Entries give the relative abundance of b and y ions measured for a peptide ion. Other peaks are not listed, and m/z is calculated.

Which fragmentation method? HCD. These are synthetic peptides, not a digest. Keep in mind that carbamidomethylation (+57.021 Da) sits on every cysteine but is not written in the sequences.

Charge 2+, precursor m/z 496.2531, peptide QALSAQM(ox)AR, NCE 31
175.119,8 <y(1)>;
200.103,34 <b(2)>;
246.156,9 <y(2)>;
261.129,5 <y(4)^2>;
296.647,6 <y(5)^2>;
313.187,18 <b(3)>;
340.163,10 <y(6)^2>;
393.191,18 <y(3)>;
396.705,13 <y(7)^2>;
521.250,47 <y(4)>;
592.287,52 <y(5)>;
679.319,100 <y(6)>;
792.403,58 <y(7)>;
863.440,13 <y(8)>

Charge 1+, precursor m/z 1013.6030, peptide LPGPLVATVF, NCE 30
211.144,14 <b(2)>;
268.166,19 <b(3)>;
365.218,100 <b(4)>;
478.302,38 <b(5)>;
577.371,74 <b(6)>;
648.408,42 <b(7)>;
749.456,24 <b(8)>;
848.524,35 <b(9)>;
900.519,28 <y(9)>

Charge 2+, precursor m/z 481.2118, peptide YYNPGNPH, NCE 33
156.077,58 <y(1)>;
253.130,100 <y(2)>;
261.127,14 <y(5)^2>;
318.148,2 <y(6)^2>;
327.134,30 <b(2)>;
367.172,8 <y(3)>;
424.194,17 <y(4)>;
441.177,7 <b(3)>;
521.247,99 <y(5)>;
635.290,32 <y(6)>;
798.353,5 <y(7)>

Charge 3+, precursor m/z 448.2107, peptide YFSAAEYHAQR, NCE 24
175.119,3 <y(1)>;
256.140,2 <y(4)^2>;
303.178,3 <y(2)>;
311.139,10 <b(2)>;
337.672,5 <y(5)^2>;
374.215,9 <y(3)>;
398.171,1 <b(3)>;
402.193,4 <y(6)^2>;
437.712,21 <y(7)^2>;
473.230,15 <y(8)^2>;
511.274,12 <y(4)>;
516.747,100 <y(9)^2>;
590.281,22 <y(10)^2>;
674.337,10 <y(5)>;
803.379,6 <y(6)>;
874.417,5 <y(7)>;
945.454,1 <y(8)>

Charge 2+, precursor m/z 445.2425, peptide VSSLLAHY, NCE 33
182.081,29 <y(1)>;
187.108,25 <b(2)>;
319.140,100 <y(2)>;
390.177,40 <y(3)>;
503.261,31 <y(4)>;
616.345,10 <y(5)>;
703.377,31 <y(6)>;
708.404,6 <b(7)>;
790.409,46 <y(7)>

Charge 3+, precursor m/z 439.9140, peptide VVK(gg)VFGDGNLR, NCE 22
175.119,3 <y(1)>;
199.144,22 <b(2)>;
221.145,2 <b(3)^2>;
230.137,1 <y(4)^2>;
270.679,2 <b(4)^2>;
287.651,4 <y(5)^2>;
288.203,4 <y(2)>;
316.162,4 <y(6)^2>;
344.213,3 <b(5)^2>;
372.724,1 <b(6)^2>;
389.696,14 <y(7)^2>;
402.246,5 <y(3)>;
430.237,2 <b(7)^2>;
441.282,9 <b(3)>;
459.267,22 <y(4)>;
540.350,13 <b(4)>;
560.299,100 <y(9)^2>;
574.294,19 <y(5)>;
609.833,27 <y(10)^2>;
631.316,63 <y(6)>;
687.419,4 <b(5)>;
744.440,2 <b(6)>;
778.384,32 <y(7)>;
877.453,5 <y(8)>

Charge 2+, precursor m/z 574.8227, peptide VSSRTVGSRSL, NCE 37
132.102,24 <y(1)>;
187.108,37 <b(2)>;
219.134,35 <y(2)>;
430.241,23 <b(4)>;
462.267,9 <y(4)>;
465.759,98 <b(9)^2>;
481.773,18 <y(9)^2>;
509.275,86 <b(10)^2>;
519.289,63 <y(5)>;
525.289,11 <y(10)^2>;
531.289,15 <b(5)>;
618.357,56 <y(6)>;
630.357,19 <b(6)>;
687.378,19 <b(7)>;
719.405,100 <y(7)>;
774.410,20 <b(8)>

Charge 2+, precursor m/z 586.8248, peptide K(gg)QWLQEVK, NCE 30
147.113,32 <y(1)>;
246.181,30 <y(2)>;
371.204,21 <b(2)>;
375.224,13 <y(3)>;
399.716,2 <b(5)^2>;
464.238,3 <b(6)^2>;
503.282,21 <y(4)>;
557.283,22 <b(3)>;
616.366,29 <y(5)>;
670.367,12 <b(4)>;
798.426,8 <b(5)>;
802.446,100 <y(6)>;
927.468,16 <b(6)>;
930.504,22 <y(7)>;
1026.537,9 <b(7)>

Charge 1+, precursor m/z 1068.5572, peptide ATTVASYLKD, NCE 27
262.140,56 <y(2)>;
274.140,14 <b(3)>;
373.208,43 <b(4)>;
375.224,36 <y(3)>;
444.245,42 <b(5)>;
531.277,36 <b(6)>;
538.287,69 <y(4)>;
625.319,100 <y(5)>;
694.341,38 <b(7)>;
696.356,74 <y(6)>;
795.425,14 <y(7)>;
807.425,36 <b(8)>;
896.472,22 <y(8)>;
935.520,13 <b(9)>;
997.520,5 <y(9)>

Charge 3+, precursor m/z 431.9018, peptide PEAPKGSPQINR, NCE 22
175.119,2 <y(1)>;
227.103,28 <b(2)>;
262.147,1 <b(5)^2>;
289.162,5 <y(2)>;
298.140,13 <b(3)>;
314.182,41 <y(5)^2>;
334.174,11 <b(7)^2>;
357.698,2 <y(6)^2>;
382.701,4 <b(8)^2>;
402.246,15 <y(3)>;
446.730,9 <b(9)^2>;
450.257,7 <y(8)^2>;
498.783,44 <y(9)^2>;
523.287,2 <b(5)>;
530.305,8 <y(4)>;
534.301,100 <y(10)^2>;
560.293,1 <b(11)^2>;
580.309,1 <b(6)>;
598.823,69 <y(11)^2>;
627.357,19 <y(5)>;
667.341,13 <b(7)>;
714.389,2 <y(6)>;
771.411,12 <y(7)>;
899.506,1 <y(8)>

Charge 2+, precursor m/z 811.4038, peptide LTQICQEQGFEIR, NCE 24
175.119,16 <y(1)>;
215.139,7 <b(2)>;
288.203,14 <y(2)>;
343.198,34 <b(3)>;
417.246,15 <y(3)>;
456.282,18 <b(4)>;
564.314,8 <y(4)>;
583.767,7 <y(9)^2>;
621.336,36 <y(5)>;
640.309,7 <y(10)^2>;
704.338,29 <y(11)^2>;
744.371,7 <b(6)>;
749.394,24 <y(6)>;
873.413,7 <b(7)>;
878.437,21 <y(7)>;
1001.472,6 <b(8)>;
1006.495,37 <y(8)>;
1166.526,100 <y(9)>;
1279.610,43 <y(10)>;
1407.669,8 <y(11)>

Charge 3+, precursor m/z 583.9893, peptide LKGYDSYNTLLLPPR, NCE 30
175.119,13 <y(1)>;
185.116,11 <y(3)^2>;
241.658,4 <y(4)^2>;
242.186,5 <b(2)>;
272.172,11 <y(2)>;
369.224,89 <y(3)>;
471.222,3 <b(8)^2>;
482.309,65 <y(4)>;
521.746,11 <b(9)^2>;
577.298,3 <b(5)>;
578.288,4 <b(10)^2>;
595.393,100 <y(5)>;
664.330,4 <b(6)>;
708.477,15 <y(6)>;
809.524,5 <y(7)>;
827.393,7 <b(7)>;
941.436,12 <b(8)>;
1042.484,18 <b(9)>;
1155.568,10 <b(10)>;
1268.652,5 <b(11)>

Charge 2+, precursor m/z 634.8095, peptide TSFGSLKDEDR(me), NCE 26
189.087,11 <b(2)>;
189.135,19 <y(1)>;
304.162,19 <y(2)>;
393.177,4 <b(4)>;
395.209,2 <y(6)^2>;
433.204,15 <y(3)>;
438.725,6 <y(7)^2>;
467.235,25 <y(8)^2>;
480.209,3 <b(5)>;
540.770,100 <y(9)^2>;
548.231,20 <y(4)>;
584.286,33 <y(10)^2>;
593.293,3 <b(6)>;
676.326,29 <y(5)>;
721.388,2 <b(7)>;
789.410,14 <y(6)>;
836.415,12 <b(8)>;
876.442,13 <y(7)>;
933.464,32 <y(8)>;
965.457,14 <b(9)>

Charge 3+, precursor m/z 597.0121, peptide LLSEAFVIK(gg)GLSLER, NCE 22
175.119,1 <y(1)>;
227.175,21 <b(2)>;
304.162,1 <y(2)>;
314.207,1 <b(3)>;
417.246,2 <y(3)>;
443.250,1 <b(4)>;
458.764,9 <y(7)^2>;
504.278,8 <y(4)>;
514.287,1 <b(5)>;
515.306,7 <y(8)^2>;
558.327,1 <b(9)^2>;
564.840,3 <y(9)^2>;
617.362,3 <y(5)>;
638.375,6 <y(10)^2>;
661.356,2 <b(6)>;
673.893,5 <y(11)^2>;
674.383,19 <y(6)>;
738.414,5 <y(12)^2>;
760.424,5 <b(7)>;
781.930,100 <y(13)^2>;
838.473,11 <y(14)^2>;
873.508,2 <b(8)>;
916.521,4 <y(7)>;
1029.605,3 <y(8)>;
1128.674,2 <y(9)>